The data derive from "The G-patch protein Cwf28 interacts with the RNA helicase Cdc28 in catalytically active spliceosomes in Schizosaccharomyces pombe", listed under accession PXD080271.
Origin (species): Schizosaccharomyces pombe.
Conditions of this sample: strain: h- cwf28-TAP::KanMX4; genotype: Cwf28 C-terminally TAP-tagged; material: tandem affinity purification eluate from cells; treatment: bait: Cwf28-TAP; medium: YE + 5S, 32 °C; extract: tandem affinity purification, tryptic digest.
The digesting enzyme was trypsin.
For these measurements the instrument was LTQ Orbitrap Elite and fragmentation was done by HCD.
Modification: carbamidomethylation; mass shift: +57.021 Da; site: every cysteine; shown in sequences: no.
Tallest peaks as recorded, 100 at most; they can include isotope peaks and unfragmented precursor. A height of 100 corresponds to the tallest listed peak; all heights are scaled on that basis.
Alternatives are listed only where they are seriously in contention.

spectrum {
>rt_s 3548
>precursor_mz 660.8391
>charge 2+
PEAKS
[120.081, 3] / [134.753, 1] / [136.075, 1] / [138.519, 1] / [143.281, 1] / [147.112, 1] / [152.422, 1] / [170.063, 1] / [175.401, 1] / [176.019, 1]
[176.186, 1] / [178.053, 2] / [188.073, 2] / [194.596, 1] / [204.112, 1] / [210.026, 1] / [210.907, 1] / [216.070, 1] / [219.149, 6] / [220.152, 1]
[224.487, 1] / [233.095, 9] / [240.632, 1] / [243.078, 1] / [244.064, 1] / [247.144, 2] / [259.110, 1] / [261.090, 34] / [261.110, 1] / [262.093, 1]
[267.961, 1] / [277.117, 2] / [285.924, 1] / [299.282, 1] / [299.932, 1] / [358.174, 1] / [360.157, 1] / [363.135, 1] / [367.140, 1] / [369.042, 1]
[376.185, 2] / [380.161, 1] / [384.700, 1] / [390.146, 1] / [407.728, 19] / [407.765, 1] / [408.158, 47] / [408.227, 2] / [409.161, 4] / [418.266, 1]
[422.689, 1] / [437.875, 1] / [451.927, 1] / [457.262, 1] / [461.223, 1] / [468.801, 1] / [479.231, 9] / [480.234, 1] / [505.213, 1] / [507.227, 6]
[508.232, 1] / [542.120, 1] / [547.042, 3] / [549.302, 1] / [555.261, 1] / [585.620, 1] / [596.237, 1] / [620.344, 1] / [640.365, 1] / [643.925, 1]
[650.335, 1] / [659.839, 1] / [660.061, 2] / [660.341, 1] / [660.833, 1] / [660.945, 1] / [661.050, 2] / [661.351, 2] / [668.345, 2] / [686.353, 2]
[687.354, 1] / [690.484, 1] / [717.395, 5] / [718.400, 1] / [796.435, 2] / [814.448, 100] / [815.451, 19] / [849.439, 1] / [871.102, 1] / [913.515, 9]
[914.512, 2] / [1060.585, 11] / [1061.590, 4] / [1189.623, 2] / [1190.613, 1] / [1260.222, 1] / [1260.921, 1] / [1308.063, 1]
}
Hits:
1. MEFVPPAMGTLK: 90%
Cleavages seen: 9 of 11
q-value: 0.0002
Source protein: Pre-mRNA-splicing factor brr2 (brr2, Q9UT24)
Position in protein: 2130-2141
Residues whose order the peaks leave open: G9-L11
Peak assignments: 120.081 imm. F, 147.112 y1, 219.149 int FV-CO, 220.152 int FV-CO isotope, 233.095 a2, 243.078 b2-H2O, 247.144 int FV, 261.090 b2, 262.093 b2 isotope, 277.117 int EF, 358.174 int EFV-H2O, 376.185 int EFV, 380.161 a3, 390.146 b3-H2O, 407.728 y8²⁺, 408.158 b3, 408.227 y8²⁺ isotope, 409.161 b3 isotope, 418.266 y4, 457.262 y9²⁺, 479.231 a4, 480.234 a4 isotope, 507.227 b4, 508.232 b4 isotope, 549.302 y5, 555.261 int PPAMGT, 620.344 y6, 660.833 p²⁺, 717.395 y7, 718.400 y7 isotope, 796.435 y8-H2O, 814.448 y8, 815.451 y8 isotope, 913.515 y9, 914.512 y9 isotope, 1060.585 y10, 1061.590 y10 isotope, 1189.623 y11